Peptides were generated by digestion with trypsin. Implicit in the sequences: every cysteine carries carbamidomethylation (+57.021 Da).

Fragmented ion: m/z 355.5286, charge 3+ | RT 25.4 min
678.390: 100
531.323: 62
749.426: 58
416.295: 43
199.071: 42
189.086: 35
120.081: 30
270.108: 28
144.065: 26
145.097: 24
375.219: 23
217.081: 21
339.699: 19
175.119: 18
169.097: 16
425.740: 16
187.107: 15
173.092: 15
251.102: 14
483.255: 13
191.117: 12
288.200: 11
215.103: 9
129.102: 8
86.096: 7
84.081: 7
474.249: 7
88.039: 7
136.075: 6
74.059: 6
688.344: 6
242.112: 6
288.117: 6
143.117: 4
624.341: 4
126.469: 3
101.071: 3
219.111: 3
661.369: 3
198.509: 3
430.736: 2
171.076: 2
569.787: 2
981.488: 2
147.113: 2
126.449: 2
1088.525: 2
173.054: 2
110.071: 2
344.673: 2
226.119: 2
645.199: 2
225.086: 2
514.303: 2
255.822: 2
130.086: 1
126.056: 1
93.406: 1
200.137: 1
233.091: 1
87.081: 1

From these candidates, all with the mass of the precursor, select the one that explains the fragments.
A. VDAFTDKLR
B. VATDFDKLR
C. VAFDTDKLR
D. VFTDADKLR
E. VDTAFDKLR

E, VDTAFDKLR. Tally of matched b and y ions: 7 for A, 7 for B, 5 for C, 5 for D and 11 for E.

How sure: 99%
Fragment ions: 74.06 imm(T), 84.08 imm(K-NH3), 86.10 imm(L/I), 88.04 imm(D), 120.08 imm(F), 145.10 internal TA-CO, 173.09 internal TA, 175.12 y1, 187.11 a2, 189.09 internal DT-CO, 191.12 internal AF-CO, 199.07 internal DT-H2O, 200.14 y3-NH3^2, 215.10 b2, 217.08 internal DT, 219.11 internal AF, 270.11 internal DTA-H2O, 288.12 internal DTA, 288.20 y2, 339.70 y5^2, 375.22 y6^2, 416.30 y3, 425.74 y7^2, 474.25 y8-H2O^2, 483.26 y8^2, 514.30 y4-NH3, 531.32 y4, 661.37 y5-NH3, 678.39 y5, 749.43 y6